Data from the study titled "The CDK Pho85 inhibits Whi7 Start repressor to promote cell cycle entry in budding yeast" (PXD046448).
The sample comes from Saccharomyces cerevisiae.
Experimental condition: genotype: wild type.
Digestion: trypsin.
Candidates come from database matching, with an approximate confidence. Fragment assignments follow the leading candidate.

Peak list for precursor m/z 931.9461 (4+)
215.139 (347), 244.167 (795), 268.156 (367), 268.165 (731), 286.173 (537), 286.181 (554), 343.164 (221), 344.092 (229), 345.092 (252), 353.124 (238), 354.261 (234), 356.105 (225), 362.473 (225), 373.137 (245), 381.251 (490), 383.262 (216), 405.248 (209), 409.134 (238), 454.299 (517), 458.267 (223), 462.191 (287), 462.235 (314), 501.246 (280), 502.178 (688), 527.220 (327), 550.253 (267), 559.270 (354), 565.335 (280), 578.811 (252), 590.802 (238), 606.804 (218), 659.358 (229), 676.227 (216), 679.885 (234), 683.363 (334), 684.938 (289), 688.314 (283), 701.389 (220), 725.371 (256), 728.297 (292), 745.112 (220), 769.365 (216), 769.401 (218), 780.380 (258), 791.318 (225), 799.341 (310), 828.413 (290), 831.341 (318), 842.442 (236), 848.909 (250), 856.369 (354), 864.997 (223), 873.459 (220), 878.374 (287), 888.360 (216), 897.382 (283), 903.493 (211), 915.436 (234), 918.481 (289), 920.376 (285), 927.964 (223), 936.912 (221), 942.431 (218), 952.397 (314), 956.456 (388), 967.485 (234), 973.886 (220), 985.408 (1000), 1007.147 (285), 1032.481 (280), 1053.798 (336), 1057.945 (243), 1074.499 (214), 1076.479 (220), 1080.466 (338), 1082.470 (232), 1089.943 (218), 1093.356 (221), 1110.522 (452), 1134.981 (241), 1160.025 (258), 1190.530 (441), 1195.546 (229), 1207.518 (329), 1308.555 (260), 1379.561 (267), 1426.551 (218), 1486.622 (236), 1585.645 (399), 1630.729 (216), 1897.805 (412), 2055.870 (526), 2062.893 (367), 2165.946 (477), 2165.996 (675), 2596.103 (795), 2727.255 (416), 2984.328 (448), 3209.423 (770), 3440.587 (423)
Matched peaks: y2 (244.167); y4 (454.299); y8 (956.456); y10²⁺ (606.804); y19 (2165.996); y26 (2984.328); y28³⁺ (1076.479); b3 (286.173); b14²⁺ (780.380); y5-H2O (565.335); y19-H2O²⁺ (1074.499); y28-H2O (3209.423); b3-H2O (268.165); b4-H2O (381.251); b15-H2O²⁺ (828.413); QDEE internal (502.178)
First choice: LATIVQDEESKVDMNTNSSSHPEKQEDEEPIPK [0.90]
Modified residues: none
Molecular formula: C155H250N42O62S
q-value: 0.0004
Order not shown by the fragments: L1-T3, I4-V5, Q6-D7, E8-M14, N15-E23, K24-Q25, E26-E29, P30-I31, P32-K33